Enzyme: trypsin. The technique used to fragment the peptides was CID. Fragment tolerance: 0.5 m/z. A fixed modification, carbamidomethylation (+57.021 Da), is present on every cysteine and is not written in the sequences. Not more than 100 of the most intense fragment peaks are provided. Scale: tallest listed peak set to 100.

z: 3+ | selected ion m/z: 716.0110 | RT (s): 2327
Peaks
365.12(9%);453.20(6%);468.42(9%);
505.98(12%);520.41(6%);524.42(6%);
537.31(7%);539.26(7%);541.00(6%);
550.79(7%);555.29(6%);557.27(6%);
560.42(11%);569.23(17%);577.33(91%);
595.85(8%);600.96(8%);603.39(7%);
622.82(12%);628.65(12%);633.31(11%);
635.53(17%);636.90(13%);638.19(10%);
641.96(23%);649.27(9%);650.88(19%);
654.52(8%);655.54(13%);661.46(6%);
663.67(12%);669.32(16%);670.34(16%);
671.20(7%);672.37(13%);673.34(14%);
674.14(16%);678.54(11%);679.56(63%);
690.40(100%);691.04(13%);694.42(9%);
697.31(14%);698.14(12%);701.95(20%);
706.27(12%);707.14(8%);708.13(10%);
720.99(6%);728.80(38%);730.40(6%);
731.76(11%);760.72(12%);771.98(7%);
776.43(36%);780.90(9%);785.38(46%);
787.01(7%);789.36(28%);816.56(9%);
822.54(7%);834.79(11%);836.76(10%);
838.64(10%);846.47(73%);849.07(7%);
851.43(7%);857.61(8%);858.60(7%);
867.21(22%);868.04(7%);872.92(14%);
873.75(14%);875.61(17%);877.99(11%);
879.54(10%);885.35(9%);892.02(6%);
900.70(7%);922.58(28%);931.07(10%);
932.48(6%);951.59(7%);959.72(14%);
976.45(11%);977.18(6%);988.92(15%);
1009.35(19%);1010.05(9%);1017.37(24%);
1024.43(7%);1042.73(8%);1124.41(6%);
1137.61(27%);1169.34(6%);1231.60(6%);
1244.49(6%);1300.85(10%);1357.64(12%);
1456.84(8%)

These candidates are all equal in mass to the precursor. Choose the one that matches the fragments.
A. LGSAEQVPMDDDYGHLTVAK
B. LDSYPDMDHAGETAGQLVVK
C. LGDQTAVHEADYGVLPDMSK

C fits best. b and y ions that find a matching peak: 4 for A, 8 for B and 25 for C.

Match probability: 0.99
Fragment matches: y6 at 690.40 | y5 at 577.33 | y8 at 846.47 | b13²⁺ at 679.56 | b15²⁺ at 785.38 | b14²⁺ at 728.80 | b15-H2O²⁺ at 776.43 | y7 at 789.36 | b11 at 1137.61 | b12-H2O²⁺ at 641.96 | y16²⁺ at 867.21 | b12²⁺ at 650.88 | b11²⁺ or b6-NH3 at 569.23 | b13-H2O²⁺ at 670.34 | y6-NH3 at 673.34 | y6-H2O at 672.37 | b13 at 1357.64 | y17²⁺ at 931.07 | y15²⁺ at 816.56 | y3 at 365.12 | y14²⁺ at 780.90 | b14 at 1456.84 | y14-H2O²⁺ at 771.98 | b9 at 951.59 | b8 at 822.54